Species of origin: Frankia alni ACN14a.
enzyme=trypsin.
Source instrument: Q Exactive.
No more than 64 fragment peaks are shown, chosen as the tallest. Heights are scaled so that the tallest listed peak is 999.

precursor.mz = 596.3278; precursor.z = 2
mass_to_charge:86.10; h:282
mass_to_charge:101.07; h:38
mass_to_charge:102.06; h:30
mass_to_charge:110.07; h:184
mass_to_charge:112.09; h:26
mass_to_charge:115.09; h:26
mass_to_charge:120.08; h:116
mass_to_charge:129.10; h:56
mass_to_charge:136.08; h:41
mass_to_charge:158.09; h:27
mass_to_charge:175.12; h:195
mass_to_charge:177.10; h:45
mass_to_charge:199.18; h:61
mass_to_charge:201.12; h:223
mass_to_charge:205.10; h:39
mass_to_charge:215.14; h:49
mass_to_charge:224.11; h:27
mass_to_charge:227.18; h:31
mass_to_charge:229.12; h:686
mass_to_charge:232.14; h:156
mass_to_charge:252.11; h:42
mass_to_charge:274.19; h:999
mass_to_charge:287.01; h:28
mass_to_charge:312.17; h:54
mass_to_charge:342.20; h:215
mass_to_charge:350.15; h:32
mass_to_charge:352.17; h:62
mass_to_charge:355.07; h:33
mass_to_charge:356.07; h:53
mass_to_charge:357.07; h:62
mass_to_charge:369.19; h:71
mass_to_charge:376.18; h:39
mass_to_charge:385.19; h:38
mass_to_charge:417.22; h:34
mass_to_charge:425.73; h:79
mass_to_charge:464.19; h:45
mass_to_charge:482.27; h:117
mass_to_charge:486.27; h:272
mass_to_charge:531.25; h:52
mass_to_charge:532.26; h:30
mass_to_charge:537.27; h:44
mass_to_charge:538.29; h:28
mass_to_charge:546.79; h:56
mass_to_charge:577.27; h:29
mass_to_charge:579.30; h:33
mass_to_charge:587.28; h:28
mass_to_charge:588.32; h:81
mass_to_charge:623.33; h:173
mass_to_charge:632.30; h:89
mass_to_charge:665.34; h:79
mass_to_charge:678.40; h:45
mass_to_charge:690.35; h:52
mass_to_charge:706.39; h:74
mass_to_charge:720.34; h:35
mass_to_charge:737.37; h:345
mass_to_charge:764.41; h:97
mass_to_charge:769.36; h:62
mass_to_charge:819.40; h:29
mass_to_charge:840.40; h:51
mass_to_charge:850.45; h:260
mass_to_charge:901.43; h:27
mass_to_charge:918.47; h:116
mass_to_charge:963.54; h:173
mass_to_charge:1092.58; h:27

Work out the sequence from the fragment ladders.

The precursor m/z of 596.3278 at charge 2+ translates to a neutral mass of 1190.641 Da.

For the y series, read from the C-terminus and start from water plus a proton (19.018):
y1 175.12: +156.10 = R
y2 274.19: +99.07 = V
y4 486.27: +212.08 = perhaps D + P (order unknown)
y5 623.33: +137.06 = H
y6 737.37: +114.04 = N
y7 850.45: +113.08 = L/I
y8 963.54: +113.09 = L/I
y9 1092.58: +129.04 = E
From the last y ion to the whole peptide (MH+): 99.07 = V

b series | from N-terminus | start H+ (1.007):
b2 229.12: +228.11 = perhaps D + L/I, or E + V, or M + P (order unknown)
b3 342.20: +113.08 = L/I
b? 706.39: +364.19 = an unassigned stretch
b? 918.47: +212.08 = perhaps D + P (order unknown)
From the final b ion to the full peptide (MH+, water subtracted): 255.17 = perhaps R + V (order unknown)

Together the steps give VELLNH[212.08 Da]VR, with each open stretch written as its mass. Each L may be isoleucine.

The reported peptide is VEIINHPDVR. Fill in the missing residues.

PD weighs 212.080, for the gap of 212.08.
The whole peptide comes to 1190.641 Da, against 1190.641 measured.

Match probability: 99%
Peak identities:
ion	m/z
y(1) +R	175.12
y(2) +V	274.19
y(4) +PD	486.27
y(5) +H	623.33
y(5)++	312.17
y(6) +N	737.37
y(6)++	369.19
y(7) +I	850.45
y(7)++	425.73
y(8) +I	963.54
y(8)++	482.27
y(9) +E	1092.58
y(9)++	546.79
b(2) +VE	229.12
b(3) +I	342.20
b(6) +INH	706.39
b(8) +PD	918.47
y(1)-NH3	158.09
y(6)-NH3	720.34
y(7)-NH3++	417.22
y(9)-NH3++	538.29
b(8)-NH3	901.43
a(2)	201.12
a(6)	678.40
int II-CO	199.18
int NH-CO	224.11
int II	227.18
int NH	252.11
int HPD	350.15
int NHPD	464.19
L/I immonium	86.10
E immonium	102.06
H immonium	110.07
R-NH3 immonium	112.09